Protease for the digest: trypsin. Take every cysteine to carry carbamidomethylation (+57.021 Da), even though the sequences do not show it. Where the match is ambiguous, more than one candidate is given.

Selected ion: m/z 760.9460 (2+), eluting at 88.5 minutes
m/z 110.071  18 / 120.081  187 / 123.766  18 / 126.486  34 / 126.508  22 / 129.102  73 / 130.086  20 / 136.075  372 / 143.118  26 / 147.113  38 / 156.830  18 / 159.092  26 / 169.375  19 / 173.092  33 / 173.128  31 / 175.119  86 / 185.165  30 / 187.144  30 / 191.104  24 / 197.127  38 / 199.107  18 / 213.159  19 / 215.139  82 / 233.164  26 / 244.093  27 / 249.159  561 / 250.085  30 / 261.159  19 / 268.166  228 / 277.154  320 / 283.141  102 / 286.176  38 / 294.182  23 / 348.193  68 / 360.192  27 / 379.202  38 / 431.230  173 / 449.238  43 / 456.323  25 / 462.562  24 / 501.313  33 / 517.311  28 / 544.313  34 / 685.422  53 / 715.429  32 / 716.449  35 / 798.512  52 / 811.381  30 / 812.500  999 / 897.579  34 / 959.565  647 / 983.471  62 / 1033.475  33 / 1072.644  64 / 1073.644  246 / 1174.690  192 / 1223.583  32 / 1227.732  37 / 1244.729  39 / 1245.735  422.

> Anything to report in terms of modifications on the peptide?
None.

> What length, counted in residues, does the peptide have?
13 residues long.

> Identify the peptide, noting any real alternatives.
YIATLFPTLINVR
Confidence: 99%

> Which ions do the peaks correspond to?
ion	m/z
imm F	120.081
imm Y	136.075
int AT	173.092
y1	175.119
int TL-CO	187.144
int TL-H2O	197.127
int PT	199.107
int TL	215.139
int LF-CO	233.164
a2	249.159
int LF	261.159
int IAT-H2O	268.166
b2	277.154
int IAT	286.176
b3	348.193
b4-H2O	431.230
b4	449.238
y4	501.313
b5-H2O	544.313
y7	812.500
y8	959.565
y9	1072.644
y11	1244.729

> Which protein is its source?
WD40 domain-containing protein (SMACR_01928, A0A8S8ZIW7), residues 18 to 30.

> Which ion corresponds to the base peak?
The identity of the m/z 812.500 peak is y7: the last 7 residues (PTLINVR), charge 1+.

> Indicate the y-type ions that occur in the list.
y1, y4, y7, y8, y9 and y11.